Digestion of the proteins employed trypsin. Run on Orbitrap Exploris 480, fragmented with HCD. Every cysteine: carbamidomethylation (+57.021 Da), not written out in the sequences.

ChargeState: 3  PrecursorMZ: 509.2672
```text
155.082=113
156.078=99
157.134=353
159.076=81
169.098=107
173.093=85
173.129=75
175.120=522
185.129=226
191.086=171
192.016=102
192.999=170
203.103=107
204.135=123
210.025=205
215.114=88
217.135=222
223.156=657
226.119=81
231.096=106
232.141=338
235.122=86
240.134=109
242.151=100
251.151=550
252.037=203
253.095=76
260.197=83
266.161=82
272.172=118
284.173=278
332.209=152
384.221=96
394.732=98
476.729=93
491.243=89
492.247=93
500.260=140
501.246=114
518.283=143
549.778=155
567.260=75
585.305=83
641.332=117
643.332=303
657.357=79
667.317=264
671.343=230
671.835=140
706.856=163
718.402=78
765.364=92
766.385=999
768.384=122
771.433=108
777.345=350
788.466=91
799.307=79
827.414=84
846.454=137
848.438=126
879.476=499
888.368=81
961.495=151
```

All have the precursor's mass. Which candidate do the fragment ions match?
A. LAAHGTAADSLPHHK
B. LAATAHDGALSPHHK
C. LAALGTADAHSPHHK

B, i.e. LAATAHDGALSPHHK.

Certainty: 99%
Peaks accounted for:
157.134 a2
284.173 y2
671.343 y13 2+
185.129 b2
706.856 y14 2+
549.778 y10 2+
961.495 y9
518.283 y4
846.454 y8
771.433 y7-H2O
585.305 y11 2+
266.161 y2-H2O
718.402 y6